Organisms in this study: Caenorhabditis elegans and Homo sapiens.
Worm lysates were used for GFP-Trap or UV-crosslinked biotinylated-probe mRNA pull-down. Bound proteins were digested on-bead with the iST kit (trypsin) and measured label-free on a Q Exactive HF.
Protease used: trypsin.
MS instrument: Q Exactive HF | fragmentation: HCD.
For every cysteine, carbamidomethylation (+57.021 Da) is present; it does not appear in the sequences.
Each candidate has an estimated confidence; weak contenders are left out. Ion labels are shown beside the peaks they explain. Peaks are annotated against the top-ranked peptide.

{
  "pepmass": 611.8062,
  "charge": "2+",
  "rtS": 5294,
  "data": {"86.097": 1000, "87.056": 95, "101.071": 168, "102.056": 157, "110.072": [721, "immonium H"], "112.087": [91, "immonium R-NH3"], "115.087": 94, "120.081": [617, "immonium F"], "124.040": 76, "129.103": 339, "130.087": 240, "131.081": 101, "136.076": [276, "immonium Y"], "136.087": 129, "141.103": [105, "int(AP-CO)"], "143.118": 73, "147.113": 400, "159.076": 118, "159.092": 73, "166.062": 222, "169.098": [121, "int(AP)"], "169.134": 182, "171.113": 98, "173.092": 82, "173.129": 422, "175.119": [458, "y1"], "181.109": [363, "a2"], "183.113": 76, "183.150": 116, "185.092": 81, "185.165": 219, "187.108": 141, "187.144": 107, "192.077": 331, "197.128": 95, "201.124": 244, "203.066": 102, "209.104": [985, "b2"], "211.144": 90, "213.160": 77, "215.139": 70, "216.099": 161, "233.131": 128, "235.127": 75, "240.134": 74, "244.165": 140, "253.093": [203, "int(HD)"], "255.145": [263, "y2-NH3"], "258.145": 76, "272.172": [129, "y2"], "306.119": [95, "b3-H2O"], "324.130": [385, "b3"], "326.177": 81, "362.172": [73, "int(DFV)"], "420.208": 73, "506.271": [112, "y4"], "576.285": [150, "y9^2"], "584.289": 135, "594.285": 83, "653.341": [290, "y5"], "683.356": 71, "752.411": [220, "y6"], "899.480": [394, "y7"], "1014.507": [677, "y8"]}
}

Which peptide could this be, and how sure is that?
1) AHDFVFYAPR (very high)

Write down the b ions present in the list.
b2 and b3.

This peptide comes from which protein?
Moesin/ezrin/radixin homolog 1 (erm-1, G5EGU8, Caenorhabditis elegans), residues 265 to 274.

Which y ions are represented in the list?
y1, y2, y4, y5, y6, y7, y8 and y9.

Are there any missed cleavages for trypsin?
It has none.